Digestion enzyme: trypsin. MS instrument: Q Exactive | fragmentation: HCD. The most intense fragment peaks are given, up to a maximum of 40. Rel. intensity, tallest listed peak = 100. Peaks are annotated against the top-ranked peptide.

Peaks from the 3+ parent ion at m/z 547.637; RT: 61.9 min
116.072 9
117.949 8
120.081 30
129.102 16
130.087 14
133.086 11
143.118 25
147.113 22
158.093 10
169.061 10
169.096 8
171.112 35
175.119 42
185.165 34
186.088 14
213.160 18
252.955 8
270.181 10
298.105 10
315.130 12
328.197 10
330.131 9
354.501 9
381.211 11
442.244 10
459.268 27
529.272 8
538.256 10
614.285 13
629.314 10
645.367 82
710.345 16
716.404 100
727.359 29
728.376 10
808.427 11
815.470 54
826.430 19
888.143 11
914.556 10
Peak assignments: 143.118: internal-IG-CO, 158.093: y(1)-NH3, 171.112: internal-IG, 175.119: y(1), 185.165: a(2), 186.088: internal-GQ, 213.160: b(2), 270.181: b(3), 315.130: internal-GQE, 328.197: y(3)-NH3, 330.131: internal-EEA, 381.211: b(4)-NH3, 442.244: y(4)-NH3, 459.268: y(4), 529.272: y(5)-NH3, 645.367: y(6), 710.345: b(7)-NH3, 716.404: y(7), 727.359: b(7), 808.427: b(8)-H2O, 815.470: y(8), 826.430: b(8), 914.556: y(9)
Candidates:
1. VIGQEEAVVAVSNAVR, 0.99
PTMs: none
Elemental formula: C70H121N21O24
Calculated monoisotopic mass: 1639.8893 Da
Intensity explained: 74%
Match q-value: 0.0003
Measured neutral mass: 1639.889 Da